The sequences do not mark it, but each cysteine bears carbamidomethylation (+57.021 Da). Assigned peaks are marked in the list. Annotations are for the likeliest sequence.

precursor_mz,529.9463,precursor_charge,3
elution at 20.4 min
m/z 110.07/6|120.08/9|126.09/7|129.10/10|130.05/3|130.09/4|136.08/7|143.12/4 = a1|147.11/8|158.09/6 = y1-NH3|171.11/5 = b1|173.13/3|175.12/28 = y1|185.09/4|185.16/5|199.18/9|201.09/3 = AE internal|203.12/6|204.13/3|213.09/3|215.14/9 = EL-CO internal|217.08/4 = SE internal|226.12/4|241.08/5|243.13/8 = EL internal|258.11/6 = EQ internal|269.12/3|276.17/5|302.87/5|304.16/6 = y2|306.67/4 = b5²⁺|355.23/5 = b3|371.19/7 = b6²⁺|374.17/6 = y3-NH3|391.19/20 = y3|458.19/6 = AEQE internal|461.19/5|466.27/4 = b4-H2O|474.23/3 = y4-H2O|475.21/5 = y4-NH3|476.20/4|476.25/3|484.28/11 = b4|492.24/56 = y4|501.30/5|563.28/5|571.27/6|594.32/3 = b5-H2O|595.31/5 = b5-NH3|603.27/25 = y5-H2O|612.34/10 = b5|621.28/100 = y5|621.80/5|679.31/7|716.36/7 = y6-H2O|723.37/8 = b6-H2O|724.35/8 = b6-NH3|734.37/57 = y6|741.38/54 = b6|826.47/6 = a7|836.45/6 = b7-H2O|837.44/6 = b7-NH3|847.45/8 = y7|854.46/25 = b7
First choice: [Acetyl]-KLAEQELIETSER, very high, 99%
Mods: acetylation on the N-terminus
Elemental formula: C67H114N18O26
Calculated mass: 1586.8152 Da
Precursor neutral mass: 1586.817 Da
Order taken from the database: L2-A3

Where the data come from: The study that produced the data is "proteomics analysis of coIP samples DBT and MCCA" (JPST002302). The analysed material came from Mus musculus. Conditions of this sample: treatment: IgG control pull-down. Enzyme used for proteolysis: trypsin. MS/MS on Q Exactive, fragmentation by HCD.